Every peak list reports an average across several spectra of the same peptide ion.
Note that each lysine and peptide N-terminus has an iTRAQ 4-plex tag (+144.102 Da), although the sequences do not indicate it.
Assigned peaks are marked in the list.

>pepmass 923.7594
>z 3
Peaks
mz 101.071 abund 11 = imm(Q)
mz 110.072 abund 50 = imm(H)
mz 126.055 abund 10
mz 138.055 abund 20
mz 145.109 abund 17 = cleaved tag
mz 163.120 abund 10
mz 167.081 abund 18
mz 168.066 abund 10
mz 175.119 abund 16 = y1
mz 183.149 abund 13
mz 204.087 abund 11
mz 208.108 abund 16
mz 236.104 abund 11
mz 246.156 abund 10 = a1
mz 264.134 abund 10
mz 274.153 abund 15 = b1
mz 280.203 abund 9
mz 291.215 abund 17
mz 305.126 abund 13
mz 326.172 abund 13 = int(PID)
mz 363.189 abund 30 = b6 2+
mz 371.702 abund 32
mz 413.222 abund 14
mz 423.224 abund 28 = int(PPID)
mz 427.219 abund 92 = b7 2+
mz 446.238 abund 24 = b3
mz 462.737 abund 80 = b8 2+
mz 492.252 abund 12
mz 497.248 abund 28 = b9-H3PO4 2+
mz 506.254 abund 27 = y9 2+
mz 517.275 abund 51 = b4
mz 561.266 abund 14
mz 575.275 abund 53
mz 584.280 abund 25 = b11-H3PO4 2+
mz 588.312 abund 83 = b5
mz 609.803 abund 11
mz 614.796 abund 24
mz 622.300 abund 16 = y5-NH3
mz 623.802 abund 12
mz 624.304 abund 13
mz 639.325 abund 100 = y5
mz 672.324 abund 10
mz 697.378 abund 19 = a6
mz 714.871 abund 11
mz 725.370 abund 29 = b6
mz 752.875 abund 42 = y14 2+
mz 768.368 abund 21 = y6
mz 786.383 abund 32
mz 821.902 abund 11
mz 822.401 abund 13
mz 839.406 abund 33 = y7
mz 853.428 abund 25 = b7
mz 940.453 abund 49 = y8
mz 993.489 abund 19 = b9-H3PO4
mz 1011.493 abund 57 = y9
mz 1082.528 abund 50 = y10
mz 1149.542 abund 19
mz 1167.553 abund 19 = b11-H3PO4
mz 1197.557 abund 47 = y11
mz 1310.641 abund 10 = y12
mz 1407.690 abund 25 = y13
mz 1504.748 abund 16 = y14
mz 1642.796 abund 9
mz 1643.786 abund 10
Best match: ETAAAHQAS(+79.97)SSPPIDAATAEPYGFR - fair, 70%; or ETAAAHQASSS(+79.97)PPIDAATAEPYGFR - speculative, 20%; or ETAAAHQASS(+79.97)SPPIDAATAEPYGFR - speculative, 5%
Source protein: Microtubule-associated protein 1B (Map1b, P14873); Residues: 1805-1829

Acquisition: The sample originates from Mus musculus. Fragmentation mode: HCD.